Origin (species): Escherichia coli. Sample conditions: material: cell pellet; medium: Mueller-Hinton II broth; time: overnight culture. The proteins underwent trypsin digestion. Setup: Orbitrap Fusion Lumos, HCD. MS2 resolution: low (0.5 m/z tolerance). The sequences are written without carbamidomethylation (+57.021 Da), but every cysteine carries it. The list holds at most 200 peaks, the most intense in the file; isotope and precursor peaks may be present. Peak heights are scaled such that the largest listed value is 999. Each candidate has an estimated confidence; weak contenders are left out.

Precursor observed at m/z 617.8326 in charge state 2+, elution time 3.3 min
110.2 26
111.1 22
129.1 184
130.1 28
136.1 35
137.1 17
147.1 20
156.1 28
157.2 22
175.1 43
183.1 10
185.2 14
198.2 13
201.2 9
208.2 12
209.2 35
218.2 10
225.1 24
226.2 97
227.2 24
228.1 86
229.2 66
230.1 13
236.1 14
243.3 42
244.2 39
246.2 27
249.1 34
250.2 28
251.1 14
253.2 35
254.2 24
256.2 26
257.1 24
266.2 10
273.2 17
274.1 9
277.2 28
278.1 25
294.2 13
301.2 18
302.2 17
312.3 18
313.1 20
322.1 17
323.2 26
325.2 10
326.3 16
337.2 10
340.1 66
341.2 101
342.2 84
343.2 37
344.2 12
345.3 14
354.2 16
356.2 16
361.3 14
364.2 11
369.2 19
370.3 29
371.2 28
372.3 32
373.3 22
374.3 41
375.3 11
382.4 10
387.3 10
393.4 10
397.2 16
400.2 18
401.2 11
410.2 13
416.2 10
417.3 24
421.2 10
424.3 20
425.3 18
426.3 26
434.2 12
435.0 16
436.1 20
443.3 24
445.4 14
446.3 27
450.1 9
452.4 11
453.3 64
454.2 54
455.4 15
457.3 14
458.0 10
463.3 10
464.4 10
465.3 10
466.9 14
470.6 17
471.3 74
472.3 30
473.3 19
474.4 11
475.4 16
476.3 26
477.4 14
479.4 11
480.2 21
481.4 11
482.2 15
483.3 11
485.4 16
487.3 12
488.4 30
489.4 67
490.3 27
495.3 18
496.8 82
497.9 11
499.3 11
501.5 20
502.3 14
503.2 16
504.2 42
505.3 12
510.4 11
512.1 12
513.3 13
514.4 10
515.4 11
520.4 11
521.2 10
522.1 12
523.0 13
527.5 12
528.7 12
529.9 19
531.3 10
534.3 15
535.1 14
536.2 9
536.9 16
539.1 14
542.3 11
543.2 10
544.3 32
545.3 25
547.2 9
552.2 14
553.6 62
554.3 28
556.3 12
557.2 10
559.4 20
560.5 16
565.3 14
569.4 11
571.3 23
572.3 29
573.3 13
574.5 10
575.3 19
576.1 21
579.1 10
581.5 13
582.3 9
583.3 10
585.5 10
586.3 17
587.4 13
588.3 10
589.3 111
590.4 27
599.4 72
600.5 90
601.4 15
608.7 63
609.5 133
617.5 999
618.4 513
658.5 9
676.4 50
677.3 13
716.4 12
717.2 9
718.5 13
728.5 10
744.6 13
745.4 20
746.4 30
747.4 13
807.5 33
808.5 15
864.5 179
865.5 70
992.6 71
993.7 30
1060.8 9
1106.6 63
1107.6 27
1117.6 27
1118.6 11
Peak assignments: 175.1 [y(1)]; 225.1 [b(2)-H2O]; 226.2 [b(2)-NH3]; 228.1 [y(2)-H2O]; 243.3 [b(2)]; 246.2 [y(2)]; 345.3 [y(3)]; 354.2 [b(3)-NH3]; 410.2 [b(4)-H2O]; 446.3 [y(4)]; 496.8 [y(9)²⁺]; 559.4 [b(5)]; 575.3 [y(5)]; 608.7 [precursor-H2O²⁺]; 658.5 [y(6)-H2O]; 676.4 [y(6)]; 677.3 [y(6) iso1]; 807.5 [y(7)]; 808.5 [y(7) iso1]; 864.5 [y(8)]; 865.5 [y(8) iso1]; 992.6 [y(9)]; 993.7 [y(9) iso1]; 1106.6 [y(10)]; 1107.6 [y(10) iso1]
Best match: KNKGMTETVAR (99%)
Mods: none
Chemical formula: C50H91N17O17S
Calculated monoisotopic mass: 1233.6500 Da
Error: +0.6 ppm
Source protein: Phosphate acetyltransferase (pta, P0A9M8)
Location: 477-487
Measured neutral mass: 1233.651 Da
Residues the ladder does not order: none